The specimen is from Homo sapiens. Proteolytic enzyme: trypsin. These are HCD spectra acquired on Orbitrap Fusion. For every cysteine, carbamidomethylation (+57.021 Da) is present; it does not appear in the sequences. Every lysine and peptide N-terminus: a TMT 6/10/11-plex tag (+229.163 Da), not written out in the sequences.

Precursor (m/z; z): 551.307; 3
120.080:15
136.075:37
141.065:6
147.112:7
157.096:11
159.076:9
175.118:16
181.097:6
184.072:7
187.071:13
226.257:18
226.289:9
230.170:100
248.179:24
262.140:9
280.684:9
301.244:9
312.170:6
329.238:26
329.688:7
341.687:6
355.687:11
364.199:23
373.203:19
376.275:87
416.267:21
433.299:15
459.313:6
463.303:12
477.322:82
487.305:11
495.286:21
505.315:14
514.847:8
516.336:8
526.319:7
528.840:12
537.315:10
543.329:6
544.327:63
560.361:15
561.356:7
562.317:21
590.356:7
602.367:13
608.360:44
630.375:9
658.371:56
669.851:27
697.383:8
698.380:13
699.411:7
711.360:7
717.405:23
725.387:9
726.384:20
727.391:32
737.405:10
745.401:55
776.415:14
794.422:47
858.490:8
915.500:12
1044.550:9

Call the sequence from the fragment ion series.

The precursor m/z of 551.307 at charge 3+ translates to a neutral mass of 1650.899 Da.

Here is the y series, read from the C-terminus and starting from water plus a proton (19.018):
y1 376.275: +357.257 = K(+229.16)
y2 477.322: +101.047 = T
y3 608.360: +131.038 = M
y4 737.405: +129.045 = E
y5 794.422: +57.017 = G
From the last y ion to the intact peptide (MH+): 857.48 = a stretch of undetermined residues

From a start of one proton (1.007), the b ions read from the N-terminal end:
b1 329.238: +328.231 = V with the terminal +229.16
b2 416.267: +87.029 = S
b3 544.327: +128.060 = Q
b4 658.371: +114.044 = N
b5 745.401: +87.030 = S
b6 858.490: +113.089 = L/I
b7 915.500: +57.010 = G
b8 1044.550: +129.050 = E
Gap from the last b ion to MH+ - H2O: 589.35 = a stretch of undetermined residues

VSQNSLGEMTK, calculated mass 1650.902 Da, is the peptide that was matched. The ladders do not distinguish L from I.

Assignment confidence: very high, 99%
Peak assignments:
int GE-CO: 159.076
int GE: 187.071
cleaved tag: 230.170
a1: 301.244
b1: 329.238
y1: 376.275
b2: 416.267
y2-H2O: 459.313
y2: 477.322
a3: 516.336
b3-H2O: 526.319
b3: 544.327
y3-H2O: 590.356
y3: 608.360
a4: 630.375
b4: 658.371
a5: 717.405
b5-H2O: 727.391
y4: 737.405
b5: 745.401
y5-H2O: 776.415
y5: 794.422
b6: 858.490
b7: 915.500
b8: 1044.550